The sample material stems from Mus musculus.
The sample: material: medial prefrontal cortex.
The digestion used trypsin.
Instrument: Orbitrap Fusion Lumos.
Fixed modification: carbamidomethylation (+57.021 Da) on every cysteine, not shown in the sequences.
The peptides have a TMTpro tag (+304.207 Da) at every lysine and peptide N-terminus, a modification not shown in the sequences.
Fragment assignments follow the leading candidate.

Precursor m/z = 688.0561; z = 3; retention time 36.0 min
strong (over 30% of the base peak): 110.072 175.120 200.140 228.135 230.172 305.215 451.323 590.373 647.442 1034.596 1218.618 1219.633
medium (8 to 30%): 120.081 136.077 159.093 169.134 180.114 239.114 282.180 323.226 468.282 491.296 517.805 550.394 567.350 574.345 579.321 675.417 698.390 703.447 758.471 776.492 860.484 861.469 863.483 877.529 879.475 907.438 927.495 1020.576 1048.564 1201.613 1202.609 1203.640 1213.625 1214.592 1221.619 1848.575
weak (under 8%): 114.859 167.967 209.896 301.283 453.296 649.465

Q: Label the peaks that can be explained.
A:
m/z 451.323: y1 +K
m/z 550.394: y2 +V
m/z 647.442: y3 +P
m/z 776.492: y4 +E
m/z 877.529: y5 +T
m/z 491.296: b1 +W
m/z 590.373: b2 +V
m/z 703.447: b3 +L
m/z 863.483: b4 +C
m/z 1048.564: b6 +AN
m/z 758.471: y4-H2O
m/z 110.072: Imm-H
m/z 159.093: Imm-W
m/z 305.215: whole tag

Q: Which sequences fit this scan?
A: WVLCANHTEPVK (confidence 99%)

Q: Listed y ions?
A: y1, y2, y3, y4 and y5.